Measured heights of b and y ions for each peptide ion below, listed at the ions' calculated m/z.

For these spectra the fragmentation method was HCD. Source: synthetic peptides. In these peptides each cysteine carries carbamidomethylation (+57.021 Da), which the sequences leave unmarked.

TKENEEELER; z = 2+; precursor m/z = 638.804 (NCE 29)
> 175.119 10 (y1+)
> 230.150 31 (b2+)
> 304.162 5 (y2+)
> 359.193 13 (b3+)
> 417.246 7 (y3+)
> 473.235 2 (b4+)
> 546.288 8 (y4+)
> 588.281 27 (y9++)
> 602.278 4 (b5+)
> 675.331 17 (y5+)
> 731.321 1 (b6+)
> 804.373 12 (y6+)
> 860.363 2 (b7+)
> 918.416 39 (y7+)
> 973.447 1 (b8+)
> 1047.459 100 (y8+)
> 1102.490 2 (b9+)

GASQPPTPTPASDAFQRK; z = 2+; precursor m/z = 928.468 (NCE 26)
> 216.098 4 (b3+)
> 344.156 2 (b4+)
> 441.209 4 (b5+)
> 639.310 4 (b7+)
> 649.378 4 (y5+)
> 756.894 100 (y14++)
> 864.439 4 (y16++)
> 1019.527 6 (y9+)
> 1217.627 13 (y11+)
> 1415.728 9 (y13+)
> 1512.781 13 (y14+)

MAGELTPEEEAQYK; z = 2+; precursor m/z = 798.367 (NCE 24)
> 147.113 1 (y1+)
> 203.085 8 (b2+)
> 260.106 4 (b3+)
> 310.176 3 (y2+)
> 389.149 15 (b4+)
> 438.235 2 (y3+)
> 497.230 3 (y8++)
> 502.233 8 (b5+)
> 509.272 4 (y4+)
> 547.754 2 (y9++)
> 603.281 16 (b6+)
> 604.296 2 (y10++)
> 638.314 2 (y5+)
> 697.328 2 (y12++)
> 732.846 1 (y13++)
> 767.357 2 (y6+)
> 896.400 2 (y7+)
> 993.452 100 (y8+)
> 1094.500 41 (y9+)
> 1207.584 20 (y10+)
> 1336.627 2 (y11+)
> 1393.648 8 (y12+)
> 1464.685 2 (y13+)

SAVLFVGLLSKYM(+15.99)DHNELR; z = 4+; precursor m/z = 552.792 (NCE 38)
> 159.076 99 (b2+)
> 175.119 31 (y1+)
> 258.145 56 (b3+)
> 288.203 58 (y2+)
> 334.677 3 (y5++)
> 371.229 14 (b4+)
> 417.246 22 (y3+)
> 465.709 2 (y7++)
> 474.566 3 (y11+++)
> 531.289 32 (y4+)
> 547.240 13 (y8++)
> 564.291 3 (y14+++)
> 611.288 20 (y9++)
> 654.804 57 (y10++)
> 668.347 100 (y5+)
> 711.346 37 (y11++)
> 767.888 10 (y12++)
> 783.374 32 (y6+)
> 796.398 58 (y13++)
> 845.933 15 (y14++)
> 919.467 3 (y15++)
> 930.410 18 (y7+)
> 1093.473 35 (y8+)
> 1221.568 8 (y9+)
> 1308.600 17 (y10+)
> 1421.684 2 (y11+)